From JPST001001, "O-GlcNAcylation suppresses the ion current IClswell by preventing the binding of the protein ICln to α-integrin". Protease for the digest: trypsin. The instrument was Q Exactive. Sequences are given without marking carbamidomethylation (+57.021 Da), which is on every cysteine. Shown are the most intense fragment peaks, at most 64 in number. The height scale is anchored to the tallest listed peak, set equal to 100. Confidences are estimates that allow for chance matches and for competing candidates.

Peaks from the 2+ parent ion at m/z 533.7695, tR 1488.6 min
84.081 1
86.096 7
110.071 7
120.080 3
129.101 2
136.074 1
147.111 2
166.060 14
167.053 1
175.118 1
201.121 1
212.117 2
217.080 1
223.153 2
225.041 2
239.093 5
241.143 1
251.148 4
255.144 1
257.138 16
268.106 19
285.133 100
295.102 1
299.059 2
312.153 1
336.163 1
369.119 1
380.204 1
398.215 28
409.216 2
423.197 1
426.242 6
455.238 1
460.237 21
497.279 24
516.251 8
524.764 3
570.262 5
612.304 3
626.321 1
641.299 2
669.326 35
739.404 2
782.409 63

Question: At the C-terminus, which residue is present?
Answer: That is arginine (R).

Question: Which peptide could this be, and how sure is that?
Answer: FHLGDAPGPR
Probability correct: 99%
Lower-ranked matches: none in contention

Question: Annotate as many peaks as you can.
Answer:
86.096,imm. L/I
110.071,imm. H
120.080,imm. F
175.118,y1+
223.153,internal HL-CO
251.148,internal HL
255.144,y2-NH3+
257.138,a2+
285.133,b2+
380.204,b3-H2O+
398.215,b3+
409.216,y4-NH3+
423.197,internal HLGD
426.242,y4+
455.238,b4+
460.237,y9++
497.279,y5+
524.764,precursor-H2O++
570.262,b5+
612.304,y6+
641.299,b6+
669.326,y7+
782.409,y8+